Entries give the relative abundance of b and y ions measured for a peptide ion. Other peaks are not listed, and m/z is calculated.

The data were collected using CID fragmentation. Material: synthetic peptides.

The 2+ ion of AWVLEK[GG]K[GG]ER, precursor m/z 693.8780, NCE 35
258.124 -- 37.0 b2
304.162 -- 12.0 y2
357.192 -- 29.0 b3
394.722 -- 1.0 y4²⁺
459.244 -- 5.0 y5²⁺
470.276 -- 7.0 b4
515.786 -- 27.0 y6²⁺
546.299 -- 32.0 y3
565.320 -- 100.0 y7²⁺
599.319 -- 8.0 b5
658.359 -- 12.0 y8²⁺
788.437 -- 43.0 y4
841.457 -- 12.0 b6
917.480 -- 46.0 y5
1030.564 -- 54.0 y6
1083.595 -- 10.0 b7
1129.632 -- 14.0 y7
1212.637 -- 12.0 b8

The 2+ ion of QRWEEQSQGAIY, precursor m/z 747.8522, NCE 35
285.167 -- 3.0 b2
295.165 -- 11.0 y2
423.224 -- 3.0 y4
471.246 -- 2.0 b3
472.715 -- 3.0 b7²⁺
536.744 -- 6.0 b8²⁺
551.282 -- 4.0 y5
565.255 -- 9.0 b9²⁺
600.773 -- 93.0 b10²⁺
638.314 -- 6.0 y6
657.315 -- 100.0 b11²⁺
729.331 -- 14.0 b5
766.373 -- 3.0 y7
857.390 -- 14.0 b6
895.416 -- 2.0 y8
944.422 -- 6.0 b7
1072.481 -- 14.0 b8
1129.502 -- 3.0 b9
1200.539 -- 27.0 b10
1210.537 -- 4.0 y10

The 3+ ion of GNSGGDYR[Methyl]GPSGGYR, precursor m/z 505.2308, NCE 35
172.072 -- 10.0 b2
175.119 -- 2.0 y1
259.104 -- 5.0 b3
316.125 -- 2.0 b4
318.659 -- 4.0 y6²⁺
338.182 -- 2.0 y2
347.169 -- 6.0 y7²⁺
373.147 -- 3.0 b5
395.204 -- 3.0 y3
411.180 -- 3.0 b8²⁺
432.228 -- 10.0 y8²⁺
439.691 -- 2.0 b9²⁺
452.225 -- 5.0 y4
488.174 -- 15.0 b6
513.759 -- 85.0 y9²⁺
531.734 -- 3.0 b11²⁺
539.257 -- 3.0 y5
560.244 -- 3.0 b12²⁺
571.273 -- 15.0 y10²⁺
599.784 -- 37.0 y11²⁺
628.294 -- 100.0 y12²⁺
636.310 -- 3.0 y6
651.237 -- 6.0 b7
670.287 -- 3.0 b14²⁺
671.810 -- 97.0 y13²⁺
693.331 -- 7.0 y7

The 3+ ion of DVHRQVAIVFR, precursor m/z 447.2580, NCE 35
175.119 -- 20.8 y1
211.132 -- 5.7 y3²⁺
215.103 -- 7.6 b2
254.635 -- 5.7 b4²⁺
267.674 -- 5.7 y4²⁺
303.192 -- 5.7 y5²⁺
318.664 -- 43.4 b5²⁺
322.187 -- 30.2 y2
352.162 -- 17.0 b3
368.198 -- 100.0 b6²⁺
403.717 -- 98.2 b7²⁺
416.756 -- 15.1 y7²⁺
421.256 -- 56.6 y3
460.259 -- 28.3 b8²⁺
494.806 -- 81.2 y8²⁺
508.263 -- 11.3 b4
509.793 -- 7.6 b9²⁺
534.340 -- 92.5 y4
563.336 -- 84.9 y9²⁺
583.327 -- 17.0 b10²⁺
605.377 -- 77.4 y5
612.870 -- 9.4 y10²⁺
636.321 -- 7.6 b5
704.445 -- 9.4 y6
735.390 -- 3.8 b6
806.427 -- 7.6 b7

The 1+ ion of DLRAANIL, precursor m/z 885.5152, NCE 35
385.219 -- 2.0 b3
641.337 -- 4.0 b6
657.404 -- 6.0 y6
754.421 -- 6.0 b7
770.488 -- 100.0 y7

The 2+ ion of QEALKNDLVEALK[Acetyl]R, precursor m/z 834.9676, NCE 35
258.108 -- 3.0 b2
329.146 -- 6.0 b3
345.224 -- 3.0 y2
400.201 -- 1.0 b7²⁺
442.230 -- 4.0 b4
458.309 -- 6.0 y3
493.287 -- 1.0 y8²⁺
529.346 -- 19.0 y4
570.325 -- 6.0 b5
606.317 -- 3.0 b11²⁺
614.356 -- 9.0 y10²⁺
658.388 -- 19.0 y5
662.859 -- 2.0 b12²⁺
670.898 -- 9.0 y11²⁺
684.367 -- 2.0 b6
706.417 -- 16.0 y12²⁺
747.912 -- 4.0 b13²⁺
757.457 -- 20.0 y6
770.938 -- 100.0 y13²⁺
799.394 -- 5.0 b7
870.541 -- 25.0 y7
912.479 -- 3.0 b8
985.568 -- 14.0 y8
1011.547 -- 3.0 b9
1099.611 -- 47.0 y9
1140.589 -- 5.0 b10
1211.627 -- 2.0 b11
1227.706 -- 17.0 y10
1324.711 -- 1.0 b12
1340.790 -- 6.0 y11
1411.827 -- 2.0 y12
1494.816 -- 1.0 b13
1540.869 -- 4.0 y13

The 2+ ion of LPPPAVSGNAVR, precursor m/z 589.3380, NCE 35
211.144 -- 8.0 b2
308.197 -- 2.0 b3
435.743 -- 3.0 y9²⁺
484.270 -- 100.0 y10²⁺
516.289 -- 1.0 y5
532.796 -- 58.0 y11²⁺
575.355 -- 2.0 b6
603.321 -- 2.0 y6
702.389 -- 1.0 y7
870.479 -- 8.0 y9
967.532 -- 62.0 y10
1003.557 -- 1.0 b11

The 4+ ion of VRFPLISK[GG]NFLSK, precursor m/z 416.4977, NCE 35
128.592 -- 2.0 b2²⁺
147.113 -- 1.0 y1
234.145 -- 9.0 y2
247.652 -- 2.0 y4²⁺
250.653 -- 23.0 b4²⁺
256.177 -- 2.0 b2
304.674 -- 1.0 y5²⁺
307.195 -- 20.0 b5²⁺
313.175 -- 4.0 y7³⁺
347.229 -- 15.0 y3
350.870 -- 20.0 y8³⁺
352.550 -- 1.0 b8³⁺
363.737 -- 30.0 b6²⁺
388.564 -- 7.0 y9³⁺
390.565 -- 5.0 b9³⁺
403.245 -- 19.0 b3
407.253 -- 6.0 b7²⁺
425.743 -- 5.0 y6²⁺
439.587 -- 5.0 b10³⁺
469.259 -- 100.0 y7²⁺
477.282 -- 3.0 b11³⁺
494.297 -- 5.0 y4
500.298 -- 7.0 b4
521.972 -- 3.0 y12³⁺
525.801 -- 98.0 y8²⁺
528.322 -- 2.0 b8²⁺
582.343 -- 7.0 y9²⁺
585.343 -- 6.0 b9²⁺
608.340 -- 3.0 y5
613.382 -- 30.0 b5
658.877 -- 2.0 b10²⁺
704.403 -- 2.0 y11²⁺
726.466 -- 3.0 b6

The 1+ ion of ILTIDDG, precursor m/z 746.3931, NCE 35
227.175 -- 6.0 b2
306.093 -- 15.0 y3
328.223 -- 29.0 b3
419.177 -- 21.0 y4
441.307 -- 23.0 b4
520.225 -- 80.0 y5
556.334 -- 77.0 b5
633.309 -- 8.0 y6
671.361 -- 100.0 b6